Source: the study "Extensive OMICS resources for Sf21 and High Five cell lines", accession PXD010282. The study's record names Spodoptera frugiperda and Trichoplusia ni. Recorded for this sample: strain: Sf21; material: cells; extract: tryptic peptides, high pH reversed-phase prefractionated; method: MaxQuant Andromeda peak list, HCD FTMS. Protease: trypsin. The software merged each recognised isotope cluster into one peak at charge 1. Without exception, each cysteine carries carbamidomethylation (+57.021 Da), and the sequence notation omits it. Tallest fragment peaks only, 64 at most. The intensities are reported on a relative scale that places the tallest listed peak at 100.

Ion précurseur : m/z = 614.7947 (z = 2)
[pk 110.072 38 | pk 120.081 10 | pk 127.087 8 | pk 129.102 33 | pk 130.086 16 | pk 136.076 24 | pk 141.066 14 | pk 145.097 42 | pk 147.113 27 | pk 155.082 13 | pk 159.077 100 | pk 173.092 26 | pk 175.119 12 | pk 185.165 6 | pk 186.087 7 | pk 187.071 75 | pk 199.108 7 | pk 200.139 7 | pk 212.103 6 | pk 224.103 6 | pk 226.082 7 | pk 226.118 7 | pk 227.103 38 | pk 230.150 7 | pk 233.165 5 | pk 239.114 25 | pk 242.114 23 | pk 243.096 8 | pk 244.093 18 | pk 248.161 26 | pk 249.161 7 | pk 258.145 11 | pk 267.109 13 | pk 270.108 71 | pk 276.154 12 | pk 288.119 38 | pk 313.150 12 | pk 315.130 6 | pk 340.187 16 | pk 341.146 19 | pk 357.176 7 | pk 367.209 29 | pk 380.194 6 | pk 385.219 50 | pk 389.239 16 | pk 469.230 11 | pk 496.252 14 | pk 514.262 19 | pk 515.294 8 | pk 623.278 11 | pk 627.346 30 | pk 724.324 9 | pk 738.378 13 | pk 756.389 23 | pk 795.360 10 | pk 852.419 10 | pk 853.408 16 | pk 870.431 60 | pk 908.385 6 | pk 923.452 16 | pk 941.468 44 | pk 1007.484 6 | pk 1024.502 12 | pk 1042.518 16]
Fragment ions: 147.113: y1 +K | 248.161: y2 +T | 385.219: y3 +H | 514.262: y4 +E | 627.346: y5 +L | 756.389: y6 +E | 870.431: y7 +N | 941.468: y8 +A | 1042.518: y9 +T | 187.071: b2 +DA | 288.119: b3 +T | 129.102: y1-H2O | 130.086: y1-NH3 | 230.150: y2-H2O | 367.209: y3-H2O | 496.252: y4-H2O | 738.378: y6-H2O | 852.419: y7-H2O | 853.408: y7-NH3 | 923.452: y8-H2O | 1024.502: y9-H2O | 270.108: b3-H2O | 341.146: b4-H2O | 159.077: a2 | 145.097: int AT-CO | 155.082: int AT-H2O | 173.092: int AT | 186.087: int AN | 226.082: int NE-H2O | 239.114: int HT | 244.093: int NE | 267.109: int EH | 315.130: int ANE | 357.176: int NEL | 380.194: int LEH | 110.072: imm H
First choice: DATANELEHTK (99%)
Formula: C50H81N15O21 | Mass error: +1.4 ppm | Share of listed intensity explained: 75% | Precursor neutral mass: 1227.575 Da